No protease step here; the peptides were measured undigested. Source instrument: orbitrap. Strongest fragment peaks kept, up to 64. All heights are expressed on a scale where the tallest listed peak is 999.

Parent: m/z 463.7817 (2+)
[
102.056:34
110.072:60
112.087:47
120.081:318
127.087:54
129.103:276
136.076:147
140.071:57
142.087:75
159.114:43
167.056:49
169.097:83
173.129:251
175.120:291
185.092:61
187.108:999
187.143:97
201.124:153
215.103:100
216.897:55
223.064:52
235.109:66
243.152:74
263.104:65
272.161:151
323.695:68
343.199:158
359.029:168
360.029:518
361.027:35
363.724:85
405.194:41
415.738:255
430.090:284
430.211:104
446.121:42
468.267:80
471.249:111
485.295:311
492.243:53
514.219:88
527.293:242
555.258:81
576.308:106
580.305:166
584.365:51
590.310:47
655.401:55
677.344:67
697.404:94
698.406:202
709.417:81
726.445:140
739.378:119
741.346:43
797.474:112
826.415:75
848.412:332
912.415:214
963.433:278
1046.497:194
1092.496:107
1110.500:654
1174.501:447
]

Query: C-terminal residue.
It is arginine (R).

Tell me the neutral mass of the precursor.
925.549 Da, i.e. (m/z − 1.00728) × 2.

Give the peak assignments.
112.087 immonium R-17, 173.129 a2, 175.120 y1, 201.124 b2, 243.152 y4^2, 272.161 b3, 343.199 b4, 363.724 y7^2, 468.267 y4-17, 485.295 y4, 584.365 y5, 655.401 y6, 709.417 y7-17, 726.445 y7

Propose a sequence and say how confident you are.
1. SIAAVPGRR (98%)